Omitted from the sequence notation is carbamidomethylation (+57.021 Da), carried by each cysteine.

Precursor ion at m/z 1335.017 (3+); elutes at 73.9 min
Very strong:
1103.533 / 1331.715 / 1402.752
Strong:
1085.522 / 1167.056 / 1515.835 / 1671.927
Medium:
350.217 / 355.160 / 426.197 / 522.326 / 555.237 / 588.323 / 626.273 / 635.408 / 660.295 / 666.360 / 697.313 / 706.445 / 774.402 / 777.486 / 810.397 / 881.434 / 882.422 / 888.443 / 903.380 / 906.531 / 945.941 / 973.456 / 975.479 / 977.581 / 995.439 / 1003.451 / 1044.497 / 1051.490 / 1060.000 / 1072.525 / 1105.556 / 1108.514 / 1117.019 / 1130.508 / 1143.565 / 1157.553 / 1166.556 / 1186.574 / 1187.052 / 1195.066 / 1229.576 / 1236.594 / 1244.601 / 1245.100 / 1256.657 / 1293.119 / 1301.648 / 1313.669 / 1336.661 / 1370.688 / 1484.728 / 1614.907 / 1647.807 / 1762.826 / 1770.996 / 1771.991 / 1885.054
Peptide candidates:
1) LVHTHWNSQPLGNYDQDLNVGVIAPEQAEAALYVLK - 0.99
Chemical formula: C181H276N48O55
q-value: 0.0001
Order not fixed by the main ion series: L1-H3, T4-H5, P10-L11, P25-A28, Y33-K36
Identified fragments:
  350.217 b3
  355.160 int. PEQ
  426.197 int. APEQ
  522.326 y4
  555.237 int. PEQAE
  588.323 b5
  626.273 int. PEQAEA
  635.408 y5
  660.295 int. PLGNYD
  666.360 y12^2
  706.445 y6
  774.402 b6
  777.486 y7
  888.443 b7
  906.531 y8
  945.941 b16^2
  975.479 b8
  1003.451 b17^2
  1051.490 b18-17^2
  1060.000 b18^2
  1085.522 b9-18
  1103.533 b9
  1108.514 b19-17^2
  1117.019 b19^2
  1157.553 b20-18^2
  1166.556 b20^2
  1167.056 b20^2 iso1
  1195.066 b21^2
  1244.601 b22^2
  1245.100 b22^2 iso1
  1313.669 b11
  1331.715 y12
  1336.661 b24^2
  1370.688 b12
  1402.752 y13
  1484.728 b13
  1515.835 y14
  1614.907 y15
  1647.807 b14
  1671.927 y16
  1762.826 b15
  1770.996 y17
  1771.991 y17 iso1
  1885.054 y18

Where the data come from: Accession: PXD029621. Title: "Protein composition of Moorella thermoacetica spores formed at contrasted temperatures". Species sampled: Moorella thermoacetica ATCC 39073. The study asks how sporulation temperature affects the structure and protein composition of Moorella thermoacetica spores. Spores were produced at the optimal (55 °C) or low-limit (45 °C) temperature, and total spore protein extracts were compared by label-free shotgun proteomics on three biological replicates per temperature. Recorded for this sample: strain: ATCC 39073; material: spores; treatment: sporulation at 55 °C; medium: meat liver agar; extract: total spore protein extract. Digested with trypsin. The instrument in this experiment was Exactive Plus; ions were fragmented by HCD.